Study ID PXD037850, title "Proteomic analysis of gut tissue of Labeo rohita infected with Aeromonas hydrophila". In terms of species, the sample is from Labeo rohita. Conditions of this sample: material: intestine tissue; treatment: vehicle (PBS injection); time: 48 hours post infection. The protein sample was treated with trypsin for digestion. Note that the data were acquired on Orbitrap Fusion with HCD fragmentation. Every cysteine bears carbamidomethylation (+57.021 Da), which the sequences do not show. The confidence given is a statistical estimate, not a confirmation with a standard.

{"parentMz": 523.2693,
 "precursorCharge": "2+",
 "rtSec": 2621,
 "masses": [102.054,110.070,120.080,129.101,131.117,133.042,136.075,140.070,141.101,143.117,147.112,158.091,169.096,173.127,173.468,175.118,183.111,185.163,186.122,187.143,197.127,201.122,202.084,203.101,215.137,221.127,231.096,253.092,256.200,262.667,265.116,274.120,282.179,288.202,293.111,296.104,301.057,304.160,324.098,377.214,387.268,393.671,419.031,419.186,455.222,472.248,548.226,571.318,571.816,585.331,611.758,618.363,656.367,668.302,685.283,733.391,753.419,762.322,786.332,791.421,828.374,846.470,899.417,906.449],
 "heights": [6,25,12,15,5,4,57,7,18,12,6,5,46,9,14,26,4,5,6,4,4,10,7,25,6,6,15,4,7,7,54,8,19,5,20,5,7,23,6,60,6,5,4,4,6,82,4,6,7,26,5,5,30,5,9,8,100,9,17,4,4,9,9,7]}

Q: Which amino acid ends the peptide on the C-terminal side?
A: R, arginine.

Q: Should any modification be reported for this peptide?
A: The answer is no.

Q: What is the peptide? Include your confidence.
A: YEPALPAER, 99%

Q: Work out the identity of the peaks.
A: 102.054 [imm E]; 136.075 [imm Y]; 141.101 [PA-CO internal]; 158.091 [y1-NH3]; 169.096 [PA internal]; 175.118 [y1]; 265.116 [a2]; 282.179 [PAL internal]; 293.111 [b2]; 304.160 [y2]; 377.214 [y7²⁺]; 455.222 [y4-NH3]; 472.248 [y4]; 585.331 [y5]; 656.367 [y6]; 753.419 [y7]
Likely also present: TELCYLTHEDER (3+, m/z 522.57): 231.096 [b2]; 419.186 [y3]; 548.226 [y4]; 685.283 [y5]; 786.332 [y6]; 899.417 [y7]